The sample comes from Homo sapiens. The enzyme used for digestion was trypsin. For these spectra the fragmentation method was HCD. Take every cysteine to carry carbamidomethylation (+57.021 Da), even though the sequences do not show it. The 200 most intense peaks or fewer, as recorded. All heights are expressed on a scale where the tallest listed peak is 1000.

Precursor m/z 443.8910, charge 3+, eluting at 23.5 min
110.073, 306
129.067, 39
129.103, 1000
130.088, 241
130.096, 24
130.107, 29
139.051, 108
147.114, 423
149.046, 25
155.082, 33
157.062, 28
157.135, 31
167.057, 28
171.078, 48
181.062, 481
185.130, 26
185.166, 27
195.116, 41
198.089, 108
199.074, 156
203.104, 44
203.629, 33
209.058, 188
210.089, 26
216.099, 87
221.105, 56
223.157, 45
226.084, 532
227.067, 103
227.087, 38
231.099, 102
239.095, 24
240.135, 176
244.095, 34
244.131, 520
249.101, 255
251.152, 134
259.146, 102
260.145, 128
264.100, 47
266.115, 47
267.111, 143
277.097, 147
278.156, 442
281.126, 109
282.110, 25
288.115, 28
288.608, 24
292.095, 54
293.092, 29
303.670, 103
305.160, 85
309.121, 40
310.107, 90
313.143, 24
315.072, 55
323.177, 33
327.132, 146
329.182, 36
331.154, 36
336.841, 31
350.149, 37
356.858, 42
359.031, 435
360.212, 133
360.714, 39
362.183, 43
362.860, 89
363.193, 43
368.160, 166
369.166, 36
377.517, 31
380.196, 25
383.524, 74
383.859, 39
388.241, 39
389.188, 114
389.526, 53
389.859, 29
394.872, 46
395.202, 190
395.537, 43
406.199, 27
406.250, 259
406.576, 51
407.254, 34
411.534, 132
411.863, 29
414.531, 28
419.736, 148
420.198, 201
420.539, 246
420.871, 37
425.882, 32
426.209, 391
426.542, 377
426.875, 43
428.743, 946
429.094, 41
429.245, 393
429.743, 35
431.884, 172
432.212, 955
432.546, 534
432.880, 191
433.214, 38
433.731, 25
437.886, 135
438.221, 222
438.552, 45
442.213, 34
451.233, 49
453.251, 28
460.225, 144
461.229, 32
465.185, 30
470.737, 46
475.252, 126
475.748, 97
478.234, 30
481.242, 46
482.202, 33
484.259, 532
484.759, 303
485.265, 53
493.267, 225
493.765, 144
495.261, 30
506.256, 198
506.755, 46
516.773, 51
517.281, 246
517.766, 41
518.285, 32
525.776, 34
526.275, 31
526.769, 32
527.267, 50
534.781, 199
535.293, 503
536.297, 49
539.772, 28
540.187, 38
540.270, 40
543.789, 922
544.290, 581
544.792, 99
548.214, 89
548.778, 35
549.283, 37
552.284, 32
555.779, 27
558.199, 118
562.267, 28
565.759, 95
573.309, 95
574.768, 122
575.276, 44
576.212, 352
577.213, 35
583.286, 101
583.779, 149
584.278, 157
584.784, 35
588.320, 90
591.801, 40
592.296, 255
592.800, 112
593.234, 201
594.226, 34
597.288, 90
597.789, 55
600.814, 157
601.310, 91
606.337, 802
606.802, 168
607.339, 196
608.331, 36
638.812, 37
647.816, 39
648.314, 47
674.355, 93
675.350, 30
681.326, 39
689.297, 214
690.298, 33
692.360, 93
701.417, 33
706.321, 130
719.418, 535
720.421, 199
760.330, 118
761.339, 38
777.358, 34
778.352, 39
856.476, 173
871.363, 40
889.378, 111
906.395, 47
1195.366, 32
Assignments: y1 +K = 147.114, y2 +M = 278.156, y3 +K = 406.250, y3^2+ = 203.629, y4 +E = 535.293, y5 +A = 606.337, y5^2+ = 303.670, y6 +L = 719.418, y6^2+ = 360.212, y7 +H = 856.476, y7^2+ = 428.743, y8^2+ +E = 493.267, y9^2+ +T = 543.789, y9^3+ = 362.860, y10^2+ +N = 600.814, b2 +EN = 244.095, y1-H2O = 129.103, y1-NH3 = 130.088, y2-H2O = 260.145, y3-H2O = 388.241, y3-NH3^2+ = 195.116, y4-H2O = 517.281, y4-H2O^2+ = 259.146, y5-H2O = 588.320, y7-H2O^2+ = 419.736, y8-H2O^2+ = 484.259, y9-H2O^2+ = 534.781, y10-H2O^2+ = 591.801, y10-NH3^2+ = 592.296, b2-H2O = 226.084, b2-NH3 = 227.067, b3-H2O = 327.132, b5-H2O = 593.234, b5-NH3 = 594.226, b6-H2O = 706.321, b7-H2O = 777.358, b7-H2O^2+ = 389.188, b8-H2O = 906.395, a2 = 216.099, precursor-H2O^3+ = 437.886, int(LA-CO) = 157.135, int(LA) = 185.130, int(TE-CO) = 203.104, int(HL-CO) = 223.157, int(TE) = 231.099, int(EH-H2O) = 249.101, int(HL) = 251.152, int(EH) = 267.111, int(AEK) = 329.182, int(TEH-H2O) = 350.149, int(EHL-H2O) = 362.183, int(TEH) = 368.160, int(EHL) = 380.196, int(EHLA) = 451.233, int(AEKM) = 460.225, int(TEHL) = 481.242, int(NTEH) = 482.202, imm. H = 110.073, y1-H2O isotope = 130.107, b2-H2O isotope = 227.087, y6^2+ isotope = 360.714, y9^3+ isotope = 363.193, int(TEH) isotope = 369.166, y3 isotope = 407.254, y7^2+ isotope = 429.245, y7^2+ 2nd isotope = 429.743, int(AEKM) isotope = 461.229, y8-H2O^2+ isotope = 484.759, y8-H2O^2+ 2nd isotope = 485.265, y8^2+ isotope = 493.765, y4-H2O isotope = 518.285, y4 isotope = 536.297, y9^2+ isotope = 544.290, y9^2+ 2nd isotope = 544.792, y10-NH3^2+ isotope = 592.800, y5 isotope = 607.339, y6 isotope = 720.421
Candidates, best first: {"ENTEHLAEKMK": "secure, 99%"}
Formula: C55H92N16O20S
Calculated monoisotopic mass: 1328.6395 Da
Precursor error: +8.8 ppm
Intensity explained: 55%
Backbone bonds with an ion: 10 of 10
Protein: Centrosomal protein of 170 kDa protein B (CEP170B, Q9Y4F5)
Precursor neutral mass: 1328.651 Da
Order taken from the database: none